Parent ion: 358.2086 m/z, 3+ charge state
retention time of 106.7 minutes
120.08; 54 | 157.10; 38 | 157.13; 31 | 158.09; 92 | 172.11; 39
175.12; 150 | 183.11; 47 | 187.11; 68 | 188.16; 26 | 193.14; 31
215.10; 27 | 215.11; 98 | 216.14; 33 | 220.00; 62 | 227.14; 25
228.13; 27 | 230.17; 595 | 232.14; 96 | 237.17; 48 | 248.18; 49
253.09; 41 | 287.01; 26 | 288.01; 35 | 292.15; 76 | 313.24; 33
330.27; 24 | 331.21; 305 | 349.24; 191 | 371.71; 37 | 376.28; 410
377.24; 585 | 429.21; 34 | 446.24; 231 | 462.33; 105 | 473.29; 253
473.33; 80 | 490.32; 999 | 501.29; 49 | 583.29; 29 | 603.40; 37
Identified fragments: 120.08 (immonium F), 157.10 (int(VG)), 158.09 (y1-NH3), 175.12 (y1), 187.11 (int(DV-CO)), 215.10 (int(DV)), 215.11 (y2-NH3), 230.17 (intact tag), 232.14 (y2), 253.09 (int(HD)), 292.15 (y5(2+)), 331.21 (y3), 349.24 (a1), 371.71 (b4(2+)), 377.24 (b1), 429.21 (y4-NH3), 446.24 (y4), 462.33 (a2), 490.32 (b2), 583.29 (y5)
Likeliest peptide: (+229.16)-FLHDVGR [0.99]
Elemental formula: C46[13C]4H78N13[15N]O12; Share of listed intensity explained: 74%; Backbone bonds with an ion: 6 of 6; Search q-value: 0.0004; Protein: tRNA-dihydrouridine(47) synthase [NAD(P)(+)]-like (DUS3L, Q96G46); Protein positions: 143-149; Species: Homo sapiens; Precursor neutral mass: 1071.604 Da; Order not shown by the fragments: none

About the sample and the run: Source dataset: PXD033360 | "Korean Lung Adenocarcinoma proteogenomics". organism=Homo sapiens. Conditions of this sample: material: lung tissue; clinical group: never-smoker lung adenocarcinoma without EGFR or ALK alteration; extract: tryptic peptides, high-pH reversed-phase fraction, global proteome; fraction: 8. Digestion of the proteins employed trypsin. For these measurements the instrument was Q Exactive and fragmentation was done by HCD.